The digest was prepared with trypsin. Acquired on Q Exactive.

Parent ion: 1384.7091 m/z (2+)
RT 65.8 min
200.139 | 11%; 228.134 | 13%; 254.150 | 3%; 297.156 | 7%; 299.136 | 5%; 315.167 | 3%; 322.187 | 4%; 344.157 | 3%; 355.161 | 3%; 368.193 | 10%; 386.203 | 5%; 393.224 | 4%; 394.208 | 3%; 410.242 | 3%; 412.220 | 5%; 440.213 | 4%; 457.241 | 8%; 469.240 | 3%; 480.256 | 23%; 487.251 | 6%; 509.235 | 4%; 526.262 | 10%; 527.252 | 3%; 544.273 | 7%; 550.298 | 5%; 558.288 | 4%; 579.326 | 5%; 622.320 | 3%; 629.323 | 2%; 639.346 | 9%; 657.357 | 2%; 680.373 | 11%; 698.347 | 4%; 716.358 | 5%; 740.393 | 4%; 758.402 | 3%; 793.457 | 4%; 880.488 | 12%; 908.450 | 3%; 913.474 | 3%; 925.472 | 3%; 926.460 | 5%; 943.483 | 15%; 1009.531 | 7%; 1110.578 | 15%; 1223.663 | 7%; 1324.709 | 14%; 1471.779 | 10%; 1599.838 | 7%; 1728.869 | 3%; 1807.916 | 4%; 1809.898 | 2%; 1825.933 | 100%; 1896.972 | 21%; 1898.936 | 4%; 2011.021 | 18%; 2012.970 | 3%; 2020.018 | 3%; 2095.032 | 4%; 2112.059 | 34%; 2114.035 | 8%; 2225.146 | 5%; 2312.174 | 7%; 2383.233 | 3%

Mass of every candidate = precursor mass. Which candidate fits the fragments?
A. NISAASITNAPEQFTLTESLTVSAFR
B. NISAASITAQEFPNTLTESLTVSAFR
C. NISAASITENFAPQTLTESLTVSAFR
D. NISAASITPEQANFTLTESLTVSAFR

NISAASITNAPEQFTLTESLTVSAFR, candidate A. A count of matched b and y ions gives 30 for A, 23 for B, 23 for C and 24 for D.

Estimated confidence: secure
Peak identities:
322.187,y(2)
393.224,y(3)
480.256,y(4)
579.326,y(5)
680.373,y(6)
793.457,y(7)
880.488,y(8)
1009.531,y(9)
1110.578,y(10)
1223.663,y(11)
1324.709,y(12)
1471.779,y(13)
1599.838,y(14)
1728.869,y(15)
1825.933,y(16)
913.474,y(16)²⁺
1896.972,y(17)
2011.021,y(18)
2112.059,y(19)
2225.146,y(20)
2312.174,y(21)
2383.233,y(22)
228.134,b(2)
315.167,b(3)
386.203,b(4)
457.241,b(5)
544.273,b(6)
657.357,b(7)
758.402,b(8)
943.483,b(10)
1807.916,y(16)-H2O
2095.032,y(19)-NH3
297.156,b(3)-H2O
368.193,b(4)-H2O
440.213,b(5)-NH3
526.262,b(6)-H2O
527.252,b(6)-NH3
639.346,b(7)-H2O
740.393,b(8)-H2O
925.472,b(10)-H2O
926.460,b(10)-NH3
200.139,a(2)
355.161,internal PEQ
716.358,internal PEQFTL